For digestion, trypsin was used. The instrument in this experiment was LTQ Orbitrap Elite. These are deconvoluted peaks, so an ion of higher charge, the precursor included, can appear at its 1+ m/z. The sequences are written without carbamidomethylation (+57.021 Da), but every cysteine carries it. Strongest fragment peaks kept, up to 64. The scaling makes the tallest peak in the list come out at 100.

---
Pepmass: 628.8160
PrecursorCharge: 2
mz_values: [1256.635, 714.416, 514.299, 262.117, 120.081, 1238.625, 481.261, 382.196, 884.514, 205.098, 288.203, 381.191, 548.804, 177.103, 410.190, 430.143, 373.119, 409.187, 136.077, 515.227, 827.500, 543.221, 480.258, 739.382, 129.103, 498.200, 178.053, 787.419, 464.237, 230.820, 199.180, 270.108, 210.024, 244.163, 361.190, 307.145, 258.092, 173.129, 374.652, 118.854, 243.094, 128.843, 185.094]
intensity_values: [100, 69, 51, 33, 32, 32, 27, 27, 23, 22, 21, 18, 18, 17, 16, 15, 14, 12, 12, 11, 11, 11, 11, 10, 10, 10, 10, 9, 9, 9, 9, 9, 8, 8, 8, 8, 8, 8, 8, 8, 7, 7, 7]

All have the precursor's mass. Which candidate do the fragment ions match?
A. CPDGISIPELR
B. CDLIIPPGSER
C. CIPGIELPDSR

Answer A: CPDGISIPELR.

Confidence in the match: firm, 99%
Peak labels: 288.203 y2 | 514.299 y4 | 714.416 y6 | 827.500 y7 | 884.514 y8 | 548.804 y10^2 | 258.092 b2 | 373.119 b3 | 430.143 b4 | 543.221 b5 | 515.227 a5 | 1256.635 precursor | 270.108 internal PDG